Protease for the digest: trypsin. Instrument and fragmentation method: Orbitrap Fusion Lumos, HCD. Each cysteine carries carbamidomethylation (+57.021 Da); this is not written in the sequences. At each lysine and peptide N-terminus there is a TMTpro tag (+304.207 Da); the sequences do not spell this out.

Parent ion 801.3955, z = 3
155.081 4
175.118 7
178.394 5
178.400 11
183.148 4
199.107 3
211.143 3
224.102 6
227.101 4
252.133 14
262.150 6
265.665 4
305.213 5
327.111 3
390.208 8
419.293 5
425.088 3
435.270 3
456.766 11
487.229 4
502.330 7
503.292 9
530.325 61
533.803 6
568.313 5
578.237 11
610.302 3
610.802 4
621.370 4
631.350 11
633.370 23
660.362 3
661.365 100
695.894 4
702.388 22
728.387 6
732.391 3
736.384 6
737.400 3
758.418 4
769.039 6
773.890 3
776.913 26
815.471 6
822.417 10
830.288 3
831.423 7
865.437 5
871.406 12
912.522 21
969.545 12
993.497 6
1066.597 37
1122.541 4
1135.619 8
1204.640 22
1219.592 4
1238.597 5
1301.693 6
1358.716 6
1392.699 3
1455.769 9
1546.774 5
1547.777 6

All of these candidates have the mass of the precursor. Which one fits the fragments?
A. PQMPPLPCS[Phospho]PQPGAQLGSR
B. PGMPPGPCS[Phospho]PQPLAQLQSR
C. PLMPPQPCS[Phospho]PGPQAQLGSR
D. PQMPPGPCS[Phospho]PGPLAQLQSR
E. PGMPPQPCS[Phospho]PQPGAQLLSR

Best fit: D

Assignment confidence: 0.99
Ions assigned:
155.08 → internal-PG
175.12 → y1
183.15 → internal-PL-28
211.14 → internal-PL
252.13 → internal-PPG
262.15 → y2
305.21 → whole tag
390.21 → y3
425.09 → internal-PCS[Phospho]
456.77 → y8^2
502.33 → a2
503.29 → y4
530.33 → b2
533.80 → y10^2
568.31 → y11-98^2
631.35 → y5
633.37 → a3
661.37 → b3
702.39 → y6
758.42 → b4
773.89 → y15-98^2
815.47 → y7
822.42 → y16-98^2
871.41 → y16^2
912.52 → y8
969.55 → y9
1066.60 → y10
1135.62 → y11-98
1238.60 → b9-98
1546.77 → y15-98
1547.78 → y15-98 isotope